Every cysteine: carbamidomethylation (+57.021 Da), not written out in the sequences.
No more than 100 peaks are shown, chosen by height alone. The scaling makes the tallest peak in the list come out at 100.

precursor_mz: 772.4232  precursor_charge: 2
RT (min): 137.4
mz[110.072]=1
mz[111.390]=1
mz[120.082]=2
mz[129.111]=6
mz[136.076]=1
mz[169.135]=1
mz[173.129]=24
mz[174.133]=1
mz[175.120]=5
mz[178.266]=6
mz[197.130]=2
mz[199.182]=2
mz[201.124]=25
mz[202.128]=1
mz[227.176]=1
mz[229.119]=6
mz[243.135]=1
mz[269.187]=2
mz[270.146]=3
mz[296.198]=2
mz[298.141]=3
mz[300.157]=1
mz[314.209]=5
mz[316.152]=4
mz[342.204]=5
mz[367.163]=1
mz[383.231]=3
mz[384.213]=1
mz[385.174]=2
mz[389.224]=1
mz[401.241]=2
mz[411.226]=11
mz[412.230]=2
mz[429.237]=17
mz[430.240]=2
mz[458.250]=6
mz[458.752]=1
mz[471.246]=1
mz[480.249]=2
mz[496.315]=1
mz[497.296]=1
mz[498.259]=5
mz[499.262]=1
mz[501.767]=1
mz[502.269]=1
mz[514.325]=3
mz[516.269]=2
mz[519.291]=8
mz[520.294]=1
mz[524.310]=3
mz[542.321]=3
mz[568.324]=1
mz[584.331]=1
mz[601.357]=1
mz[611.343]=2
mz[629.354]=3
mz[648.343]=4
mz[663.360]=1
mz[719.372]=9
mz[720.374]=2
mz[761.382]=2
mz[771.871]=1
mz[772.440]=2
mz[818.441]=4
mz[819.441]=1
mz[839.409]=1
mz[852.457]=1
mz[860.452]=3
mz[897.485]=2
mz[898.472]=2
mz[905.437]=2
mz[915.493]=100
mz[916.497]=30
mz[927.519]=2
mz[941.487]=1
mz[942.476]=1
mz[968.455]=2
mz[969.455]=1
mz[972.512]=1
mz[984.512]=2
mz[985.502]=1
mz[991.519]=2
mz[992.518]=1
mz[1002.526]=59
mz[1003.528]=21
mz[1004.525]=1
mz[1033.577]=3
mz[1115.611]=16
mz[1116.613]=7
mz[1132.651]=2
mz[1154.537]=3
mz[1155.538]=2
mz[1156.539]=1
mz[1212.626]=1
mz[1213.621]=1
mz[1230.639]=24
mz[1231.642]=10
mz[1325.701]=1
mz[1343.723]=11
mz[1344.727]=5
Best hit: SILDLSPVAEGSTVR - 99%
PTMs: none | Chemical formula: C66H114N18O24 | Precursor error: +4.2 ppm | Bonds covered: 9 of 14 | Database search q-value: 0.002 | Observed mass: 1542.832 Da | Termini: one end was not made by the enzyme | Order not shown by the fragments: S1-I2, A9-E10, G11-V14
Matched peaks: 169.135 [internal PV-CO] | 173.129 [a2] | 174.133 [a2 13C] | 175.120 [y1] | 197.130 [internal PV] | 199.182 [internal IL-CO] | 201.124 [b2] | 202.128 [b2 13C] | 227.176 [internal IL] | 229.119 [internal LD] | 296.198 [b3-H2O] | 298.141 [internal DLS-H2O] | 300.157 [internal VAE] | 314.209 [b3] | 316.152 [internal DLS] | 342.204 [internal ILD] | 401.241 [a4] | 411.226 [b4-H2O] | 412.230 [b4-H2O 13C] | 429.237 [b4] | 430.240 [b4 13C] | 458.250 [y9 2+] | 458.752 [y9 2+ 13C] | 501.767 [y10 2+] | 502.269 [y10 2+ 13C] | 514.325 [a5] | 519.291 [y5] | 520.294 [y5 13C] | 524.310 [b5-H2O] | 542.321 [b5] | 601.357 [a6] | 611.343 [b6-H2O] | 629.354 [b6] | 663.360 [y13-H2O 2+] | 719.372 [y7] | 720.374 [y7 13C] | 818.441 [y8] | 819.441 [y8 13C] | 897.485 [y9-H2O] | 898.472 [y9-NH3] | 915.493 [y9] | 916.497 [y9 13C] | 984.512 [y10-H2O] | 985.502 [y10-NH3] | 1002.526 [y10] | 1003.528 [y10 13C] | 1004.525 [y10 13C2] | 1115.611 [y11] | 1116.613 [y11 13C] | 1212.626 [y12-H2O] | 1213.621 [y12-H2O 13C] | 1230.639 [y12] | 1231.642 [y12 13C] | 1325.701 [y13-H2O] | 1343.723 [y13] | 1344.727 [y13 13C]

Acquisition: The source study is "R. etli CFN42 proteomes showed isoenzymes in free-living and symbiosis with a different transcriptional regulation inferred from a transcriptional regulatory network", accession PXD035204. The biological material was derived from Rhizobium etli CFN 42. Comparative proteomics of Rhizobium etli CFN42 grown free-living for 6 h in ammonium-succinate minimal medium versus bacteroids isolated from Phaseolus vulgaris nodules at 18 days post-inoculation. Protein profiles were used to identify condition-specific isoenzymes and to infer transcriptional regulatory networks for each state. The sample: strain: CFN42; material: bacteroids from root nodules; setting: symbiosis with Phaseolus vulgaris; time: 18 days post-inoculation. Enzyme used for proteolysis: trypsin. The peptide ions were fragmented by HCD; the mass spectrometer was LTQ.